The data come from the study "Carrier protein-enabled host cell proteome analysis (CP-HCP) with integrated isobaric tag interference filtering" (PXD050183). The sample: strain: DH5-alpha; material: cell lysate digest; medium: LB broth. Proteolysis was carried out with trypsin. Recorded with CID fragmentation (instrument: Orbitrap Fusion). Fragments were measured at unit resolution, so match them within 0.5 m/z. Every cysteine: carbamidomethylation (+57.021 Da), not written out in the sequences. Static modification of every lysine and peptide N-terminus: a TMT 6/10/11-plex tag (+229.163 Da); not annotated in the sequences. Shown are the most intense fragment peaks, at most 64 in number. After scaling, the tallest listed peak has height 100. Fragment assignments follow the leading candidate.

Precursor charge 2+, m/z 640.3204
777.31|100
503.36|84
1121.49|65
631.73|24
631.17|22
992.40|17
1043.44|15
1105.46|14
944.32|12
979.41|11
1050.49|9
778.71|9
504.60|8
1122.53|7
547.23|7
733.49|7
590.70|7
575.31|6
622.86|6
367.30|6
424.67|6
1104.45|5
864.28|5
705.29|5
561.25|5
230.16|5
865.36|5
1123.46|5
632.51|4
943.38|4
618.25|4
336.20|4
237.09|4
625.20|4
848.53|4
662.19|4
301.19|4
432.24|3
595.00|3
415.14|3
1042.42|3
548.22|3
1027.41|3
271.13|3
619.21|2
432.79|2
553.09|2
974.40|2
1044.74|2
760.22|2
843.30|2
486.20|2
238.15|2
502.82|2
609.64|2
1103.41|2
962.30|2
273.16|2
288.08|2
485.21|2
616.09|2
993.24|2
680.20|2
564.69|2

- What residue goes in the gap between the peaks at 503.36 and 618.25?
  The residue matching the gap of 114.89 is aspartate (D), residue mass 115.03.

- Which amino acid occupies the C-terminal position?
  R, arginine.

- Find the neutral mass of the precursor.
  By the relation M = (m/z − 1.00728) × 2, M is 1278.626 Da.

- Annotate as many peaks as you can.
  503.36	y4
618.25	y5 +D
705.29	y6 +S
979.41	y8 +NC
301.19	b1 +A
415.14	b2 +N
575.31	b3 +C
662.19	b4 +S
777.31	b5 +D
864.28	b6 +S
992.40	b7 +Q
1105.46	b8 +L
271.13	y2-NH3
485.21	y4-H2O
974.40	b7-H2O
273.16	a1
547.23	a3
631.17	p-H2O^2+
619.21	y5 13C
993.24	b7 13C

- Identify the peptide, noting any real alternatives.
  ANCSDSQLR (confidence 0.99)

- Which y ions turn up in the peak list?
  y4, y5, y6 and y8.